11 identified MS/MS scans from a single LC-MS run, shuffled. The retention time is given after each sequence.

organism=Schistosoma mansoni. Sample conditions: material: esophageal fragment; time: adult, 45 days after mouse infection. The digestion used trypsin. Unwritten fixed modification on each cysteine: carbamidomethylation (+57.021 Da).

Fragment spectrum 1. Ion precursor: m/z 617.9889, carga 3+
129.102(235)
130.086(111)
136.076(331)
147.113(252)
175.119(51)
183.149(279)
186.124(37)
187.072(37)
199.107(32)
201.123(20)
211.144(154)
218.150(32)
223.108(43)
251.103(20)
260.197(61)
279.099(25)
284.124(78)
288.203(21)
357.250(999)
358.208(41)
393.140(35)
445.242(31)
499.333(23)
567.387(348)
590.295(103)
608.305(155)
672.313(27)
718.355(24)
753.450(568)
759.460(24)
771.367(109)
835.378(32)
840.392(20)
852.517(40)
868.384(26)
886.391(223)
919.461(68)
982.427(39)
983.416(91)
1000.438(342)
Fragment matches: 147.113 -> y1, 260.197 -> y2, 357.250 -> y3, 567.387 -> y5, 753.450 -> y7, 852.517 -> y8, 358.208 -> b3, 445.242 -> b4, 608.305 -> b5, 771.367 -> b6, 886.391 -> b7, 1000.438 -> b8, 129.102 -> y1-H2O, 130.086 -> y1-NH3, 590.295 -> b5-H2O, 868.384 -> b7-H2O, 982.427 -> b8-H2O, 983.416 -> b8-NH3, 183.149 -> PI-CO internal, 187.072 -> GE internal, 211.144 -> PI internal, 223.108 -> SY-CO internal, 251.103 -> SY internal, 279.099 -> YD internal, 284.124 -> GEP internal, 393.140 -> YDN internal, 136.076 -> immonium Y
ID: KTQSYYDNVGEPIPIK (99%)
RT (min): 42.7

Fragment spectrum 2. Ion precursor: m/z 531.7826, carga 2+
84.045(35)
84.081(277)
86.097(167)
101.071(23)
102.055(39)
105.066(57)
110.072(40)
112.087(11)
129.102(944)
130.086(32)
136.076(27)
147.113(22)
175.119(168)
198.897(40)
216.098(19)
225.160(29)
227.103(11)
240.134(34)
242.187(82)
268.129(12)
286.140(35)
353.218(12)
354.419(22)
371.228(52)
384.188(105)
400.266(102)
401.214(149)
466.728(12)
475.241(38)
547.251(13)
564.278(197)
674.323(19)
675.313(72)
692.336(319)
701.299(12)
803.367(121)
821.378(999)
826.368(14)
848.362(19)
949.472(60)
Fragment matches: 175.119 -> y1, 401.214 -> y3, 564.278 -> y4, 692.336 -> y5, 821.378 -> y6, 949.472 -> y7, 475.241 -> y7^2+, 242.187 -> b2, 371.228 -> b3, 384.188 -> y3-NH3, 547.251 -> y4-NH3, 674.323 -> y5-H2O, 675.313 -> y5-NH3, 803.367 -> y6-H2O, 466.728 -> y7-NH3^2+, 225.160 -> b2-NH3, 353.218 -> b3-H2O, 227.103 -> PE internal, 84.045 -> immonium E-H2O, 84.081 -> immonium K-NH3, 86.097 -> immonium L/I, 101.071 -> immonium Q, 102.055 -> immonium E, 112.087 -> immonium R-NH3, 136.076 -> immonium Y
ID: LKEQYPER (99%)
RT (min): 19.9

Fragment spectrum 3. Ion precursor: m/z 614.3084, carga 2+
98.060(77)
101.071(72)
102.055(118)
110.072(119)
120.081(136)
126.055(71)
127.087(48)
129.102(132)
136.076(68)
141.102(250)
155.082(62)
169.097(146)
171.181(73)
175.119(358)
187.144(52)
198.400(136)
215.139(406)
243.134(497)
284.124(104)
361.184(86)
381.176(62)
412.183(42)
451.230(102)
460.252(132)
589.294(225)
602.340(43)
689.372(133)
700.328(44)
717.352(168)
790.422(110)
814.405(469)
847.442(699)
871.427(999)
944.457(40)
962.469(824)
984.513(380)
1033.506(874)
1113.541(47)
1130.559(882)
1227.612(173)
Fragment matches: 175.119 -> y1, 602.340 -> y4, 689.372 -> y5, 790.422 -> y6, 847.442 -> y7, 962.469 -> y8, 1033.506 -> y9, 1130.559 -> y10, 381.176 -> b4, 944.457 -> y8-H2O, 1113.541 -> y10-NH3, 1227.612 -> prec, 141.102 -> PA-CO internal, 169.097 -> PA internal, 284.124 -> PAD internal, 101.071 -> immonium Q
ID: PPADGTSQWLR (99%)
RT (min): 41.3

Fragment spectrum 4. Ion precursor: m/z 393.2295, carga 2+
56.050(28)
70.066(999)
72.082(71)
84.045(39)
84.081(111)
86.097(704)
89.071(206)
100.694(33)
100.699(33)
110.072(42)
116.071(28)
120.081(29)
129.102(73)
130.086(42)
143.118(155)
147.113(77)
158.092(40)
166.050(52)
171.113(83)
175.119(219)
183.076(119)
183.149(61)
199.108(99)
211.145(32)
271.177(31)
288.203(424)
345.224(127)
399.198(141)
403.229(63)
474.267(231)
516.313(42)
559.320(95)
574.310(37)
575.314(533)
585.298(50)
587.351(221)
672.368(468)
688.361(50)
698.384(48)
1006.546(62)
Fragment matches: 175.119 -> y1, 288.203 -> y2, 345.224 -> y3, 474.267 -> y4, 575.314 -> y5, 672.368 -> y6, 211.145 -> b2, 158.092 -> y1-NH3, 271.177 -> y2-NH3, 183.149 -> a2, 143.118 -> GL-CO internal, 171.113 -> GL internal, 199.108 -> PT internal, 70.066 -> immonium P, 84.045 -> immonium E-H2O, 86.097 -> immonium L/I
ID: LPTEGLR (99%)
RT (min): 30.0

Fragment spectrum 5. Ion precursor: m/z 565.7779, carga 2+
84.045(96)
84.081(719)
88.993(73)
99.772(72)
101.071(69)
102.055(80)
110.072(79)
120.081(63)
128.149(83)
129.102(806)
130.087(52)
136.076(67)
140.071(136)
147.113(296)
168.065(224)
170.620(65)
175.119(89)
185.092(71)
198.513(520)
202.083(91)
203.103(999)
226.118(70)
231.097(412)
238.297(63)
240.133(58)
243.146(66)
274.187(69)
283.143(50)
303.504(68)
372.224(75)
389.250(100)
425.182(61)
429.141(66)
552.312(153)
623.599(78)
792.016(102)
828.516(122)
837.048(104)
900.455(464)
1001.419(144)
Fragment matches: 147.113 -> y1, 389.250 -> y3, 552.312 -> y4, 900.455 -> y7, 231.097 -> b2, 129.102 -> y1-H2O, 130.087 -> y1-NH3, 372.224 -> y3-NH3, 203.103 -> a2, 425.182 -> NFY internal, 84.045 -> immonium E-H2O, 84.081 -> immonium K-NH3, 102.055 -> immonium E, 120.081 -> immonium F, 136.076 -> immonium Y
ID: TESNFYNKK (99%)
RT (min): 18.4

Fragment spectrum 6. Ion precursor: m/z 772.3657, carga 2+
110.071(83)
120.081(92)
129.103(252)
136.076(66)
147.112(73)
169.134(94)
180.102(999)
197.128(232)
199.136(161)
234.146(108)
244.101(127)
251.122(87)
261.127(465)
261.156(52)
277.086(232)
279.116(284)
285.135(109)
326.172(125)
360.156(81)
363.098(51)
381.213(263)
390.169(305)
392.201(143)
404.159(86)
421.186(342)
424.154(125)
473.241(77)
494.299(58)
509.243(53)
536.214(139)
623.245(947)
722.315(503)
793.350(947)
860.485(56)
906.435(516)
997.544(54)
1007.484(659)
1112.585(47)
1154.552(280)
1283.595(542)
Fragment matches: 147.112 -> y1, 261.156 -> y2, 421.186 -> y3, 536.214 -> y4, 623.245 -> y5, 722.315 -> y6, 793.350 -> y7, 906.435 -> y8, 1007.484 -> y9, 1154.552 -> y10, 1283.595 -> y11, 261.127 -> b2, 390.169 -> b3, 129.103 -> y1-H2O, 404.159 -> y3-NH3, 197.128 -> b2-CH4SO, 326.172 -> b3-CH4SO, 473.241 -> b4-CH4SO, 277.086 -> M[+15.9949]E internal, 363.098 -> SDC internal, 424.154 -> M[+15.9949]EF internal, 120.081 -> immonium F
ID: LM[+15.9949]EFTLAVSDCNK (90%)
RT (min): 49.6

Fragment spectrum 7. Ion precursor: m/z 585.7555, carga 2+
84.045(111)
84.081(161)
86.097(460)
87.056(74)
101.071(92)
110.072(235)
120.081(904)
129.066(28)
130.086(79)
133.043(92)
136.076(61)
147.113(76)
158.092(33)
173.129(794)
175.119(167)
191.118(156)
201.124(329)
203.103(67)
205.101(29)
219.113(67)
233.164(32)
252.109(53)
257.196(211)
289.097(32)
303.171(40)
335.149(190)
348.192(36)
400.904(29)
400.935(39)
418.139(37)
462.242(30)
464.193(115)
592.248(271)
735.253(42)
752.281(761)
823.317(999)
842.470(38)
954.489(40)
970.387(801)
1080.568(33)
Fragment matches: 175.119 -> y1, 335.149 -> y2, 464.193 -> y3, 592.248 -> y4, 752.281 -> y5, 823.317 -> y6, 970.387 -> y7, 201.124 -> b2, 348.192 -> b3, 158.092 -> y1-NH3, 735.253 -> y5-NH3, 173.129 -> a2, 191.118 -> FA-CO internal, 219.113 -> FA internal, 289.097 -> CQ internal, 418.139 -> CQE internal, 84.045 -> immonium E-H2O, 86.097 -> immonium L/I, 101.071 -> immonium Q, 120.081 -> immonium F, 133.043 -> immonium C(cam)
ID: SLFACQECR (99%)
RT (min): 34.6

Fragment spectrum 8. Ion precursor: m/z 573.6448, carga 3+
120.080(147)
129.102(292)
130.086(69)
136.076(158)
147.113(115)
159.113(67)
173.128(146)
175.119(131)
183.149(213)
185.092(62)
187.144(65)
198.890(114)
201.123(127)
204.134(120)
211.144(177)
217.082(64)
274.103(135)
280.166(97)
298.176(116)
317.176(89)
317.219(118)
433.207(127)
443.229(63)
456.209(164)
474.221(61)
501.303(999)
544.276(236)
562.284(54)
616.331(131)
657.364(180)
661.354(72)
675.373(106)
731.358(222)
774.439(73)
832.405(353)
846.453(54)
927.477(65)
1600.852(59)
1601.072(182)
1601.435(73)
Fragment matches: 147.113 -> y1, 204.134 -> y2, 317.219 -> y3, 159.113 -> y3^2+, 501.303 -> y5, 616.331 -> y6, 731.358 -> y7, 832.405 -> y8, 211.144 -> b2, 675.373 -> b6, 774.439 -> b7, 129.102 -> y1-H2O, 130.086 -> y1-NH3, 927.477 -> y9-H2O, 657.364 -> b6-H2O, 183.149 -> a2, 173.128 -> IS-CO internal, 185.092 -> PS internal, 201.123 -> IS internal, 217.082 -> TD internal, 280.166 -> PIS-H2O internal, 298.176 -> PIS internal, 562.284 -> PISYT internal, 661.354 -> PISYTV internal, 136.076 -> immonium Y
ID: IPISYTVLTDDPSLGK (95%)
RT (min): 60.4

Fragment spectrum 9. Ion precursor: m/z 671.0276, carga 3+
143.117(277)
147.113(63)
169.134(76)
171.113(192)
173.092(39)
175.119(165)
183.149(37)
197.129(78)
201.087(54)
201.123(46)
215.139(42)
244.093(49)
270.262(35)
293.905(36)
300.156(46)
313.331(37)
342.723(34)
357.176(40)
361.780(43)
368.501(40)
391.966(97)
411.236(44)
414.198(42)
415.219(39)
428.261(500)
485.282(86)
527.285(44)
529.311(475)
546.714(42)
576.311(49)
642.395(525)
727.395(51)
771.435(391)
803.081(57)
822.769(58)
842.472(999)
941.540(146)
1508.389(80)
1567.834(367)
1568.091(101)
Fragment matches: 175.119 -> y1, 428.261 -> y4, 529.311 -> y5, 642.395 -> y6, 771.435 -> y7, 842.472 -> y8, 941.540 -> y9, 171.113 -> b2, 300.156 -> b3, 414.198 -> b4, 527.285 -> b5, 727.395 -> b7, 411.236 -> y4-NH3, 143.117 -> a2, 169.134 -> PV-CO internal, 173.092 -> AE-CO internal, 197.129 -> PV internal, 201.087 -> AE internal, 201.123 -> TV internal, 215.139 -> LT internal, 244.093 -> EN internal, 357.176 -> IEN internal, 415.219 -> AEIT internal
ID: GIENLTVDDLVAEITPVGR (99%)
RT (min): 79.5

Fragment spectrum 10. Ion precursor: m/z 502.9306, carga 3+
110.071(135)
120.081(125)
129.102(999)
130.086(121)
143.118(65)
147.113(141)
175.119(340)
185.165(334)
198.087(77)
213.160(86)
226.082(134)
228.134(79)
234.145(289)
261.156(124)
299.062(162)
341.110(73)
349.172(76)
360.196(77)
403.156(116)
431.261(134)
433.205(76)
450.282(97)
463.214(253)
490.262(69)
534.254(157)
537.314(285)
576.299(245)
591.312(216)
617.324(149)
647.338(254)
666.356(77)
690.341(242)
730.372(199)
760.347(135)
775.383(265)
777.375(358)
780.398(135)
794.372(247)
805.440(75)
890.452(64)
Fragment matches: 147.113 -> y1, 234.145 -> y2, 349.172 -> y3, 463.214 -> y4, 576.299 -> y5, 690.341 -> y6, 777.375 -> y7, 890.452 -> y8, 617.324 -> b6, 129.102 -> y1-H2O, 130.086 -> y1-NH3, 760.347 -> y7-NH3
ID: SKINSSLSNLNDSK (99%)
RT (min): 28.6

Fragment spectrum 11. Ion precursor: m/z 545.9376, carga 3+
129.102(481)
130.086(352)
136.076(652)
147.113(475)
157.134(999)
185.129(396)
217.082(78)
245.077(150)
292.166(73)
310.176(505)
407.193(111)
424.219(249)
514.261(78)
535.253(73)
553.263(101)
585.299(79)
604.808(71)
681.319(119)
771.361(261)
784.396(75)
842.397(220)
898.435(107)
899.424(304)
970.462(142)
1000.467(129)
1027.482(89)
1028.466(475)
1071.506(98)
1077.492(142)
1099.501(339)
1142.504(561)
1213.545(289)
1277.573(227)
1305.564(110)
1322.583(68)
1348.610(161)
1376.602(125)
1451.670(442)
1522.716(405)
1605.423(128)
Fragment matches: 147.113 -> y1, 310.176 -> y2, 424.219 -> y3, 553.263 -> y4, 681.319 -> y5, 1451.670 -> y11, 1522.716 -> y12, 185.129 -> b2, 129.102 -> y1-H2O, 130.086 -> y1-NH3, 292.166 -> y2-H2O, 407.193 -> y3-NH3, 535.253 -> y4-H2O, 1077.492 -> y8-NH3, 157.134 -> a2, 217.082 -> DE-CO internal, 245.077 -> DE internal, 514.261 -> DELR internal, 136.076 -> immonium Y
ID: LADELRQEQENYK (99%)
RT (min): 31.3